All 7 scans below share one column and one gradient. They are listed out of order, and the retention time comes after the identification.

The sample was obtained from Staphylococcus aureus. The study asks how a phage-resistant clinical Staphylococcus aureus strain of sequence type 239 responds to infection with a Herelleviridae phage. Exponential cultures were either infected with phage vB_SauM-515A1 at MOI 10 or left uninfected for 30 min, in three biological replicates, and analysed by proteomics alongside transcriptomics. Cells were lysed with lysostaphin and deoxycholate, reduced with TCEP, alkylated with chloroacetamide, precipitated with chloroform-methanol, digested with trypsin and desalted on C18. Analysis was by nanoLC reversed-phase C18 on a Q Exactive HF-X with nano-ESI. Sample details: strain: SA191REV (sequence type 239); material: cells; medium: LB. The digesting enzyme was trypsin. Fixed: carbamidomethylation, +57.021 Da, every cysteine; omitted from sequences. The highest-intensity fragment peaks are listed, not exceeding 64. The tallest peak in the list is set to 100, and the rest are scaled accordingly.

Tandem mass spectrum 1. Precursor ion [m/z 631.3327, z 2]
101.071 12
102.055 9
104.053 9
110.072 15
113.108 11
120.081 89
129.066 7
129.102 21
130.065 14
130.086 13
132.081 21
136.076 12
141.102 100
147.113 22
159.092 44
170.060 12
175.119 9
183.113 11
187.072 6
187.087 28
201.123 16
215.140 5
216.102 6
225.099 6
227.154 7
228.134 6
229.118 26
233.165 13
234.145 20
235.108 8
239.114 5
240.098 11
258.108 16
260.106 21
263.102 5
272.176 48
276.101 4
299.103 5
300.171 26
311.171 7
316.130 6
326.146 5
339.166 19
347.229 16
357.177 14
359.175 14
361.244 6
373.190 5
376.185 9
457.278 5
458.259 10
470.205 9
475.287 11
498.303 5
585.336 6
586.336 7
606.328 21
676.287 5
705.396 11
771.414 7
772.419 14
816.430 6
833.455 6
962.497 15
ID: LWEQVMQLSK
Probability correct: 99%
Ions assigned:
101.071 12 immonium Q
102.055 9 immonium E
104.053 9 immonium M
110.072 15 ?
113.108 11 ?
120.081 89 ?
129.066 7 ?
129.102 21 y_1-18
130.065 14 ?
130.086 13 y_1-17
132.081 21 ?
136.076 12 ?
141.102 100 ?
147.113 22 y_1
159.092 44 immonium W
170.060 12 ?
175.119 9 ?
183.113 11 ?
187.072 6 ?
187.087 28 ?
201.123 16 ?
215.140 5 ?
216.102 6 ?
225.099 6 ?
227.154 7 ?
228.134 6 ?
229.118 26 ?
233.165 13 ?
234.145 20 y_2
235.108 8 ?
239.114 5 ?
240.098 11 ?
258.108 16 ?
260.106 21 ?
263.102 5 ?
272.176 48 a_2
276.101 4 ?
299.103 5 ?
300.171 26 b_2
311.171 7 ?
316.130 6 ?
326.146 5 ?
339.166 19 internal EQV-18
347.229 16 y_3
357.177 14 internal EQV
359.175 14 internal QVM
361.244 6 ?
373.190 5 internal MQL
376.185 9 ?
457.278 5 y_4-18
458.259 10 y_4-17
470.205 9 ?
475.287 11 y_4
498.303 5 ?
585.336 6 ?
586.336 7 ?
606.328 21 y_5
676.287 5 ?
705.396 11 y_6
771.414 7 ?
772.419 14 ?
816.430 6 y_7-17
833.455 6 y_7
962.497 15 y_8
Probably mixed in: IDFIWSHTLK, charge 2, m/z 630.34; its peaks: b_2 229.12, y_3 361.24, b_3 376.19, y_4 498.30, y_5 585.34, y_6 771.41
Recorded at 83.2 min

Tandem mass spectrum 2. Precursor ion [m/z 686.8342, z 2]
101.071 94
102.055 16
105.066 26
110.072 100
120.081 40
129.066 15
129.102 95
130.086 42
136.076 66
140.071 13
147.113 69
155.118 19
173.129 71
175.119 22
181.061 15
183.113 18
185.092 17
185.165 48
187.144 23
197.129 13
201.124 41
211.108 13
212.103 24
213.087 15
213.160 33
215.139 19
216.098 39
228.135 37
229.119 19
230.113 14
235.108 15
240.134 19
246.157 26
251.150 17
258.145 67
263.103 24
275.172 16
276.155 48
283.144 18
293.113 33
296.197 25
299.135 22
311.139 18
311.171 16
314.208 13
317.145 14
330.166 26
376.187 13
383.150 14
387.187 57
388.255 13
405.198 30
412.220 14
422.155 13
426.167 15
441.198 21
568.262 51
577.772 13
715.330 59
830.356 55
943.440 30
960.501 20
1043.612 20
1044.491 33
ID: LSQTLDFYEEK
Probability correct: 99%
Ions assigned:
101.071 94 immonium Q
102.055 16 immonium E
105.066 26 ?
110.072 100 ?
120.081 40 immonium F
129.066 15 ?
129.102 95 y_1-18
130.086 42 y_1-17
136.076 66 immonium Y
140.071 13 ?
147.113 69 y_1
155.118 19 ?
173.129 71 a_2
175.119 22 ?
181.061 15 ?
183.113 18 b_2-18
185.092 17 ?
185.165 48 ?
187.144 23 internal TL-28
197.129 13 internal TL-18
201.124 41 b_2
211.108 13 ?
212.103 24 internal QT-18
213.087 15 ?
213.160 33 ?
215.139 19 internal TL
216.098 39 internal SQ
228.135 37 ?
229.119 19 internal LD
230.113 14 internal QT
235.108 15 internal DF-28
240.134 19 ?
246.157 26 ?
251.150 17 ?
258.145 67 y_2-18
263.103 24 internal DF
275.172 16 ?
276.155 48 y_2
283.144 18 internal FY-28
293.113 33 internal YE
296.197 25 ?
299.135 22 internal SQT-18
311.139 18 internal FY
311.171 16 b_3-18
314.208 13 ?
317.145 14 internal SQT
330.166 26 internal TLD
376.187 13 internal LDF
383.150 14 ?
387.187 57 y_3-18
388.255 13 ?
405.198 30 y_3
412.220 14 b_4-18
422.155 13 internal YEE
426.167 15 internal DFY
441.198 21 ?
568.262 51 y_4
577.772 13 y_9-18(2+)
715.330 59 y_5
830.356 55 y_6
943.440 30 y_7
960.501 20 ?
1043.612 20 ?
1044.491 33 y_8
Recorded at 70.2 min

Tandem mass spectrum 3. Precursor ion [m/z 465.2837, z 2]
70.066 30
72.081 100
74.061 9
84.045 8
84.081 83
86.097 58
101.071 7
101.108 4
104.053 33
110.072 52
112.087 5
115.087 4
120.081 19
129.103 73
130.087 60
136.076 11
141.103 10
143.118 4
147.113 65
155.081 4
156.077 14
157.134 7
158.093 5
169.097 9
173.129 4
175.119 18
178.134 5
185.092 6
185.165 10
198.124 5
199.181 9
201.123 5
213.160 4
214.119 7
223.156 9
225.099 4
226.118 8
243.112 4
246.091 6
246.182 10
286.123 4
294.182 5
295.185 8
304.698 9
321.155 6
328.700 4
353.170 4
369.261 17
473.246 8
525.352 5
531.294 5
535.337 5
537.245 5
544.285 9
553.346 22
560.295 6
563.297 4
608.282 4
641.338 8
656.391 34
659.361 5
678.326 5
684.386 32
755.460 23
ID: VLRPSMVK
Probability correct: 90%
Ions assigned:
70.066 30 immonium P
72.081 100 immonium V
74.061 9 ?
84.045 8 ?
84.081 83 immonium K-17
86.097 58 immonium L/I
101.071 7 ?
101.108 4 immonium K
104.053 33 immonium M
110.072 52 ?
112.087 5 immonium R-17
115.087 4 ?
120.081 19 ?
129.103 73 y_1-18
130.087 60 y_1-17
136.076 11 ?
141.103 10 ?
143.118 4 ?
147.113 65 y_1
155.081 4 ?
156.077 14 ?
157.134 7 ?
158.093 5 ?
169.097 9 ?
173.129 4 ?
175.119 18 ?
178.134 5 ?
185.092 6 internal PS
185.165 10 a_2
198.124 5 ?
199.181 9 ?
201.123 5 ?
213.160 4 b_2
214.119 7 ?
223.156 9 ?
225.099 4 ?
226.118 8 ?
243.112 4 ?
246.091 6 ?
246.182 10 y_2
286.123 4 ?
294.182 5 ?
295.185 8 ?
304.698 9 ?
321.155 6 ?
328.700 4 ?
353.170 4 ?
369.261 17 b_3
473.246 8 ?
525.352 5 a_5
531.294 5 ?
535.337 5 b_5-18
537.245 5 ?
544.285 9 y_5-17
553.346 22 b_5
560.295 6 ?
563.297 4 ?
608.282 4 ?
641.338 8 ?
656.391 34 a_6
659.361 5 ?
678.326 5 ?
684.386 32 b_6
755.460 23 ?
Recorded at 43.1 min

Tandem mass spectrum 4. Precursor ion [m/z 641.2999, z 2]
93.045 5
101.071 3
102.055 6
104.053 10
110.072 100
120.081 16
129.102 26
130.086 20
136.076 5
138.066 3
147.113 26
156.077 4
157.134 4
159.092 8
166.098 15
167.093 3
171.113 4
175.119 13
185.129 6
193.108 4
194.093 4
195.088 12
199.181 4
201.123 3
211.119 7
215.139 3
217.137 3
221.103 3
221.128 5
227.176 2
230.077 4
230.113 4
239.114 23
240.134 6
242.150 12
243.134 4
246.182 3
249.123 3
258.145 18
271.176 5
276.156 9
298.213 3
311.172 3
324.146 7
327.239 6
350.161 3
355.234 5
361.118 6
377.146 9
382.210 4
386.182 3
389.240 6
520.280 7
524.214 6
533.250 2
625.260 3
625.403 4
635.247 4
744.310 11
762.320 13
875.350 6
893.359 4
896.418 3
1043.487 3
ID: HTFFNDMLEK
Probability correct: 99%
Ions assigned:
93.045 5 ?
101.071 3 ?
102.055 6 immonium E
104.053 10 immonium M
110.072 100 immonium H
120.081 16 immonium F
129.102 26 y_1-18
130.086 20 y_1-17
136.076 5 ?
138.066 3 ?
147.113 26 y_1
156.077 4 ?
157.134 4 ?
159.092 8 ?
166.098 15 ?
167.093 3 ?
171.113 4 ?
175.119 13 ?
185.129 6 ?
193.108 4 ?
194.093 4 ?
195.088 12 ?
199.181 4 ?
201.123 3 ?
211.119 7 a_2
215.139 3 internal LE-28
217.137 3 ?
221.103 3 b_2-18
221.128 5 internal TF-28
227.176 2 ?
230.077 4 internal ND
230.113 4 ?
239.114 23 b_2
240.134 6 ?
242.150 12 ?
243.134 4 internal LE
246.182 3 ?
249.123 3 internal TF
258.145 18 y_2-18
271.176 5 ?
276.156 9 y_2
298.213 3 ?
311.172 3 ?
324.146 7 ?
327.239 6 ?
350.161 3 ?
355.234 5 ?
361.118 6 internal NDM
377.146 9 internal FND
382.210 4 ?
386.182 3 b_3
389.240 6 y_3
520.280 7 y_4
524.214 6 internal FFND
533.250 2 b_4
625.260 3 ?
625.403 4 ?
635.247 4 ?
744.310 11 b_6-18
762.320 13 b_6
875.350 6 b_7-18
893.359 4 b_7
896.418 3 y_7
1043.487 3 y_8
Recorded at 71.1 min

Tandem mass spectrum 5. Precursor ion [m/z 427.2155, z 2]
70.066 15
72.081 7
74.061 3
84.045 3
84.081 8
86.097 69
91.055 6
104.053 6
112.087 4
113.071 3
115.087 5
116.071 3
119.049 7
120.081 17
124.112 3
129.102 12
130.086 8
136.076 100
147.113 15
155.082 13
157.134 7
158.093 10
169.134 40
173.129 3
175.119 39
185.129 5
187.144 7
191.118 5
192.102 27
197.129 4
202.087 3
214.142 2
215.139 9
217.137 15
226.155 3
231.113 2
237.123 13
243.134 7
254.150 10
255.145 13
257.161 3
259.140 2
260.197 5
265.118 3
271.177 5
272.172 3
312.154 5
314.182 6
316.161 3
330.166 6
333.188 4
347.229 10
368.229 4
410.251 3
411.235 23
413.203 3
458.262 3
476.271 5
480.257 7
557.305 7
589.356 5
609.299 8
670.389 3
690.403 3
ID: LMEFGTR
Probability correct: 98%
Ions assigned:
70.066 15 ?
72.081 7 ?
74.061 3 immonium T
84.045 3 immonium E-18
84.081 8 ?
86.097 69 immonium L/I
91.055 6 ?
104.053 6 immonium M
112.087 4 immonium R-17
113.071 3 ?
115.087 5 ?
116.071 3 ?
119.049 7 ?
120.081 17 immonium F
124.112 3 ?
129.102 12 ?
130.086 8 ?
136.076 100 ?
147.113 15 ?
155.082 13 ?
157.134 7 ?
158.093 10 y_1-17
169.134 40 ?
173.129 3 ?
175.119 39 y_1
185.129 5 ?
187.144 7 ?
191.118 5 ?
192.102 27 ?
197.129 4 ?
202.087 3 ?
214.142 2 ?
215.139 9 ?
217.137 15 a_2
226.155 3 ?
231.113 2 ?
237.123 13 ?
243.134 7 ?
254.150 10 ?
255.145 13 ?
257.161 3 ?
259.140 2 y_2-17
260.197 5 ?
265.118 3 ?
271.177 5 ?
272.172 3 ?
312.154 5 ?
314.182 6 ?
316.161 3 y_3-17
330.166 6 ?
333.188 4 y_3
347.229 10 ?
368.229 4 ?
410.251 3 ?
411.235 23 ?
413.203 3 ?
458.262 3 ?
476.271 5 ?
480.257 7 y_4
557.305 7 ?
589.356 5 ?
609.299 8 y_5
670.389 3 ?
690.403 3 ?
Probably mixed in: YTLESLK, charge 2, m/z 427.24; its peaks: y_1 147.11, y_2 260.20, b_2 265.12, y_3 347.23, y_4 476.27, y_5 589.36, y_6 690.40
Recorded at 58.0 min

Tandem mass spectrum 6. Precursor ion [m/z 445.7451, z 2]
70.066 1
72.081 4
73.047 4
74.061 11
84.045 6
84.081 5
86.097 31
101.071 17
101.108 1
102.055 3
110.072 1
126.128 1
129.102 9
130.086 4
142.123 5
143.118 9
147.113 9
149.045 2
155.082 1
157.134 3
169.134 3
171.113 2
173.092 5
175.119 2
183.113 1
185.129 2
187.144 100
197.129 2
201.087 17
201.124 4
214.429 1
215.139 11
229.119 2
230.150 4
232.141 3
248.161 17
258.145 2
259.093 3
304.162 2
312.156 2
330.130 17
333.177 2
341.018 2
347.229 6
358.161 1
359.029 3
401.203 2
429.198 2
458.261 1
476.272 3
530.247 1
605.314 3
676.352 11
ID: TLAEEVTK
Probability correct: 99%
Ions assigned:
70.066 1 ?
72.081 4 immonium V
73.047 4 ?
74.061 11 a_1
84.045 6 immonium E-18
84.081 5 immonium K-17
86.097 31 immonium L/I
101.071 17 ?
101.108 1 immonium K
102.055 3 immonium E
110.072 1 ?
126.128 1 ?
129.102 9 y_1-18
130.086 4 y_1-17
142.123 5 ?
143.118 9 ?
147.113 9 y_1
149.045 2 ?
155.082 1 ?
157.134 3 internal LA-28
169.134 3 ?
171.113 2 ?
173.092 5 internal AE-28
175.119 2 ?
183.113 1 internal VT-18
185.129 2 internal LA
187.144 100 a_2
197.129 2 b_2-18
201.087 17 internal AE
201.124 4 internal VT
214.429 1 ?
215.139 11 b_2
229.119 2 internal EV
230.150 4 y_2-18
232.141 3 ?
248.161 17 y_2
258.145 2 ?
259.093 3 internal EE
304.162 2 ?
312.156 2 ?
330.130 17 internal AEE
333.177 2 ?
341.018 2 ?
347.229 6 y_3
358.161 1 internal EEV
359.029 3 ?
401.203 2 ?
429.198 2 internal AEEV
458.261 1 y_4-18
476.272 3 y_4
530.247 1 ?
605.314 3 y_5
676.352 11 y_6
Recorded at 44.6 min

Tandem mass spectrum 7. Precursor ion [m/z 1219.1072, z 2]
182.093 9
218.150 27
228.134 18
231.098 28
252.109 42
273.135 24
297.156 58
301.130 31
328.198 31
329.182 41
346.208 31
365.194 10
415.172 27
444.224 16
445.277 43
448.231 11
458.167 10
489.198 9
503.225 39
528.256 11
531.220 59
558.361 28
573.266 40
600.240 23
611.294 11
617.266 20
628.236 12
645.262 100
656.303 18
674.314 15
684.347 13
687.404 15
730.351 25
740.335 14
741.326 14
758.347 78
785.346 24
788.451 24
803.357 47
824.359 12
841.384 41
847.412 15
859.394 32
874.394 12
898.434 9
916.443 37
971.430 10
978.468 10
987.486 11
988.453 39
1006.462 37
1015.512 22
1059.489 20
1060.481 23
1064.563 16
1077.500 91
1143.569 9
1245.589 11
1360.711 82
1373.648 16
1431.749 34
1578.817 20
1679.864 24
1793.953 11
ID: TEYHNLTFAPAQFETEIVQAK
Probability correct: 99%
Ions assigned:
182.093 9 ?
218.150 27 y_2
228.134 18 internal NL
231.098 28 b_2
252.109 42 internal HN
273.135 24 internal YH-28
297.156 58 internal PAQ
301.130 31 internal YH
328.198 31 y_3-18
329.182 41 y_3-17
346.208 31 y_3
365.194 10 internal HNL
415.172 27 internal YHN
444.224 16 internal PAQF
445.277 43 y_4
448.231 11 ?
458.167 10 ?
489.198 9 ?
503.225 39 a_4
528.256 11 internal YHNL
531.220 59 b_4
558.361 28 y_5
573.266 40 internal PAQFE
600.240 23 ?
611.294 11 ?
617.266 20 a_5
628.236 12 b_5-17
645.262 100 b_5
656.303 18 ?
674.314 15 internal PAQFET
684.347 13 ?
687.404 15 y_6
730.351 25 a_6
740.335 14 b_6-18
741.326 14 b_6-17
758.347 78 b_6
785.346 24 ?
788.451 24 y_7
803.357 47 ?
824.359 12 ?
841.384 41 b_7-18
847.412 15 ?
859.394 32 b_7
874.394 12 ?
898.434 9 ?
916.443 37 ?
971.430 10 ?
978.468 10 a_8
987.486 11 ?
988.453 39 b_8-18
1006.462 37 b_8
1015.512 22 ?
1059.489 20 b_9-18
1060.481 23 b_9-17
1064.563 16 y_9
1077.500 91 b_9
1143.569 9 ?
1245.589 11 b_11
1360.711 82 y_12
1373.648 16 b_12
1431.749 34 y_13
1578.817 20 y_14
1679.864 24 y_15
1793.953 11 ?
Recorded at 90.8 min